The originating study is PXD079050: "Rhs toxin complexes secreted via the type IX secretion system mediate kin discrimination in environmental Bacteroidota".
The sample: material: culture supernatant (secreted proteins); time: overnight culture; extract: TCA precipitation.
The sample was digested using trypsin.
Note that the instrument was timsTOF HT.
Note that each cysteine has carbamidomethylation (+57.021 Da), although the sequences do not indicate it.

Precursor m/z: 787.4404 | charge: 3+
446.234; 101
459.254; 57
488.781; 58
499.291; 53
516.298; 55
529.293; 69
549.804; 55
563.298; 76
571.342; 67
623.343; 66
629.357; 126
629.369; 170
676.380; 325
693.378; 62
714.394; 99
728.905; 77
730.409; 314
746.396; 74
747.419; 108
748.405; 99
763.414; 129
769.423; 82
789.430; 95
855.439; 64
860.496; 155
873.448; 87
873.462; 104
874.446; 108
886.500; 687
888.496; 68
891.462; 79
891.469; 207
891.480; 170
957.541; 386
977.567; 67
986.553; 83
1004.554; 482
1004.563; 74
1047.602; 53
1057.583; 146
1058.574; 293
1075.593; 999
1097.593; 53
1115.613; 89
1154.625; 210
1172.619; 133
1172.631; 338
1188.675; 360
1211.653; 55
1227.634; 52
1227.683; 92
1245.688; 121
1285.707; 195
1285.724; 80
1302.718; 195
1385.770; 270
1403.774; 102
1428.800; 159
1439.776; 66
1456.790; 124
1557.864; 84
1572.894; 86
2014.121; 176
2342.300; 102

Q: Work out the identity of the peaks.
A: y4 at 459.25, y6 +GL at 629.36, y7 +T at 730.41, y9 +VG at 886.50, y10 +A at 957.54, y11 +T at 1058.57, y12 +G at 1115.61, y13 +G at 1172.63, y14 +L at 1285.71, b5 at 563.30, b6 +L at 676.38, b7 +S at 763.41, b8 +Q at 891.47, b8++ at 446.23, b9 +L at 1004.55, b10 +A at 1075.59, b11 +L at 1188.68, b12 +G at 1245.69, b12++ at 623.34, b13 +G at 1302.72, b14 +T at 1403.77, y8-H2O at 769.42, y12-H2O at 1097.59, y12-NH3++ at 549.80, y13-H2O at 1154.63, y21-H2O at 2014.12, b7-NH3 at 746.40, b8-H2O at 873.46, b8-NH3 at 874.45, b9-H2O at 986.55, b10-H2O at 1057.58, b10-H2O++ at 529.29, b12-H2O at 1227.68, b14-H2O at 1385.77, b14-H2O++ at 693.38, b15-H2O at 1456.79, b15-H2O++ at 728.91, a10 at 1047.60

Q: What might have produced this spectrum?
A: NTLPHLSQLALGGTAVGTGLNTPK (confident)

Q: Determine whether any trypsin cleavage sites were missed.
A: Zero.

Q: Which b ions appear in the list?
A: b5, b6, b7, b8, b9, b10, b11, b12, b13 and b14.